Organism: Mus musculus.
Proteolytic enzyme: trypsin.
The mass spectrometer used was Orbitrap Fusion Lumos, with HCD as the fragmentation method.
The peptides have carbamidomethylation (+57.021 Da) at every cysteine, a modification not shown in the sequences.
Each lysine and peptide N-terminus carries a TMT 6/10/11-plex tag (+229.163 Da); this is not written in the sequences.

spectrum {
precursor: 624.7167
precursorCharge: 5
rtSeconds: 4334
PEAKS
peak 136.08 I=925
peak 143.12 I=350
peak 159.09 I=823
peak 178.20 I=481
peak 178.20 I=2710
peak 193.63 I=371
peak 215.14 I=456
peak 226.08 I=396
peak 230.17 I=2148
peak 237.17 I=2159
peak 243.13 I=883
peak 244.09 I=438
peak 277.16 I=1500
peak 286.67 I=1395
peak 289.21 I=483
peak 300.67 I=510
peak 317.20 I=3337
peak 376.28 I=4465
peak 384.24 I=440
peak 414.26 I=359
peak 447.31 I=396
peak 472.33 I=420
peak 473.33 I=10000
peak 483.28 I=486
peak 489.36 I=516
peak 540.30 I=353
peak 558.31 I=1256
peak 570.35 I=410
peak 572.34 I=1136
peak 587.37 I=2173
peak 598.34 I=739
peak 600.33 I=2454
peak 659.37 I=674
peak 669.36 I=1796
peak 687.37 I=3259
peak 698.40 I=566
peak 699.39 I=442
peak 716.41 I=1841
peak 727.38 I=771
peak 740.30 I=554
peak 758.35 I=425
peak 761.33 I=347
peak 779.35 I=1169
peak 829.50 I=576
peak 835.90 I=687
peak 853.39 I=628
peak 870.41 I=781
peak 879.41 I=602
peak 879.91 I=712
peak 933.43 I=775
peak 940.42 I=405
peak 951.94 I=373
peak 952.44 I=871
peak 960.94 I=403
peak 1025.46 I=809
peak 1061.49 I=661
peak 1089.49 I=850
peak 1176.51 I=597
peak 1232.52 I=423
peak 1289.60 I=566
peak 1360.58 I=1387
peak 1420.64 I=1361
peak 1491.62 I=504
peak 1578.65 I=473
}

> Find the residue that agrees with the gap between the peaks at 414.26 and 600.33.
The difference is 186.07, which corresponds to tryptophan (W), residue mass 186.08.

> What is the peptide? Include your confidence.
SPWSMDENLMHISYEAGILENPK - 0.99

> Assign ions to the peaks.
136.08 → immonium Y
159.09 → immonium W
215.14 → int(LE-CO)
226.08 → int(EN-H2O)
230.17 → tag ion
237.17 → y2^2
243.13 → int(LE)
244.09 → int(EN)
289.21 → a1
317.20 → b1
376.28 → y1
414.26 → b2
473.33 → y2
570.35 → y3-NH3
572.34 → a3
587.37 → y3
600.33 → b3
659.37 → a4
669.36 → b4-H2O
687.37 → b4
698.40 → y4-H2O
699.39 → y4-NH3
716.41 → y4
779.35 → b11^2
829.50 → y5
835.90 → b12^2
870.41 → b13-H2O^2
879.41 → b13^2
879.91 → b13^2 iso1
933.43 → b6
951.94 → b14-H2O^2
952.44 → b14-NH3^2
960.94 → b14^2
1025.46 → b15^2
1089.49 → b17^2
1176.51 → b8
1289.60 → b9
1420.64 → b10

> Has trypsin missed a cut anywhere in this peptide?
There are none.

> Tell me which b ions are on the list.
b1, b2, b3, b4, b6, b8, b9, b10, b11, b12, b13, b14, b15 and b17.